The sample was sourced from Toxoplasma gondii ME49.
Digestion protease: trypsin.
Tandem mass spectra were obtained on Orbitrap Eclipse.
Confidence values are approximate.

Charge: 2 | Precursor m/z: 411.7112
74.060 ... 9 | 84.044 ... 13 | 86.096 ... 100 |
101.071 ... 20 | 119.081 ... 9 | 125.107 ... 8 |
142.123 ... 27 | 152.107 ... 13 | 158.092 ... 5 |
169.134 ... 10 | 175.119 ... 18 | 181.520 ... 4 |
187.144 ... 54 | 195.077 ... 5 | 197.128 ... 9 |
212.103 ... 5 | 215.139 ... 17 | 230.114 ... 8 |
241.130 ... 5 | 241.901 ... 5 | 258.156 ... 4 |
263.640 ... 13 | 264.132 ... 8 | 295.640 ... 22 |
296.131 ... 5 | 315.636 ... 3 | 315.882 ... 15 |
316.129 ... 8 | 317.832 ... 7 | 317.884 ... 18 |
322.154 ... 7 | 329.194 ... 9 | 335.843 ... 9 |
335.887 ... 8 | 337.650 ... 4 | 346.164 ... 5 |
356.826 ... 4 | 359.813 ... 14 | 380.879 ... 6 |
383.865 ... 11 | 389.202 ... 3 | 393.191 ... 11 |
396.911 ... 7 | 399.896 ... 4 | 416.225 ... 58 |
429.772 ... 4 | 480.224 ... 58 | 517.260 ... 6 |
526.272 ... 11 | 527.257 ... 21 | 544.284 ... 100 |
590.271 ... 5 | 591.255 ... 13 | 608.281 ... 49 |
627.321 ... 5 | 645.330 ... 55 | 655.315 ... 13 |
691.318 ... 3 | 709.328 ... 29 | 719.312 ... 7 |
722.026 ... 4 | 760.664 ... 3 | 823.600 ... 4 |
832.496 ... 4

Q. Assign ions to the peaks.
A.
175.119 → y1 +R
322.154 → y2 +M(ox)
393.191 → y3 +A
480.224 → y4 +S
608.281 → y5 +Q
709.328 → y6 +T
215.139 → b2 +LT
158.092 → y1-NH3
258.156 → y2-CH4SO
329.194 → y3-CH4SO
416.225 → y4-CH4SO
544.284 → y5-CH4SO
590.271 → y5-H2O
591.255 → y5-NH3
295.640 → y5-H2O(2+)
296.131 → y5-NH3(2+)
645.330 → y6-CH4SO
691.318 → y6-H2O
346.164 → y6-H2O(2+)
197.128 → b2-H2O
187.144 → a2
212.103 → int TQ-H2O
230.114 → int TQ
74.060 → imm T
84.044 → imm Q-NH3
86.096 → imm L/I
101.071 → imm Q

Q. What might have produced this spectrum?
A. LTQSAM(ox)R (prob. 99%)